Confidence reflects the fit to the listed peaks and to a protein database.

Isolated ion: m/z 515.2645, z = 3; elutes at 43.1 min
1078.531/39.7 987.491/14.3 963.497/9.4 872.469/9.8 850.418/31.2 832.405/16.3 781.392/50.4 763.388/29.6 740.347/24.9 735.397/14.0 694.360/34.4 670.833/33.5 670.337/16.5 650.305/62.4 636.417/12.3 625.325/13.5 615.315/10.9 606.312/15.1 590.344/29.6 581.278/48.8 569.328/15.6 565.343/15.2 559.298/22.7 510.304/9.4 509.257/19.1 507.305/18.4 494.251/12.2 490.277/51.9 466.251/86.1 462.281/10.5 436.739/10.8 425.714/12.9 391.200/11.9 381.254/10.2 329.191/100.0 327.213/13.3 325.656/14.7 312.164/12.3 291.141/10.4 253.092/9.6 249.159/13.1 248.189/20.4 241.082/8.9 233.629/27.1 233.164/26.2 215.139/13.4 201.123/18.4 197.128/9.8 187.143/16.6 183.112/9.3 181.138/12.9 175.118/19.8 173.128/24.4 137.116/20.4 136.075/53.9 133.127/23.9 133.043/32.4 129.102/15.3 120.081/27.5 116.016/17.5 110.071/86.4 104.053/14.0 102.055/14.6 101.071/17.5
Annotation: 175.118 y1 +R; 329.191 y3 +PG; 466.251 y4 +H; 233.629 y4 2+; 581.278 y5 +D; 291.141 y5 2+; 694.360 y6 +L; 781.392 y7 +S; 391.200 y7 2+; 327.213 b3 +RGL; 490.277 b4 +Y; 650.305 b5 +C(+57.02); 325.656 b5 2+; 763.388 b6 +L; 850.418 b7 +S; 425.714 b7 2+; 963.497 b8 +L; 1078.531 b9 +D; 312.164 y3-NH3; 832.405 b7-H2O; 462.281 a4; 735.397 a6; 509.257 precursor-H2O 3+; 173.128 internal LS-CO; 183.112 internal LS-H2O; 201.123 internal LS; 253.092 internal DH; 110.071 H immonium; 133.043 C(cam) immonium; 136.075 Y immonium
Sequence: RGLYC(+57.02)LSLDHPGR 99%
Modifications: carbamidomethylation on C5; Formula: C66H106N22O19S; Monoisotopic mass: 1542.7725 Da; Mass error: -0.6 ppm; Matched intensity: 63%; Cleavages seen: 9 of 12; Protein match: Fanconi anemia core complex-associated protein 100 (FAAP100, Q0VG06); Residues whose order the peaks leave open: R1-L3, P11-G12

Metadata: Biological source: Homo sapiens. Conditions of this sample: extract: whole proteome; method: triplex SILAC (light/medium/heavy), basic reversed-phase fractionation, Q Exactive; silac mix: light lenalidomide 1 uM, medium lenalidomide 10 uM, heavy DMSO; fraction: 11. Proteolysis was carried out with trypsin. Fragmentation was done with HCD.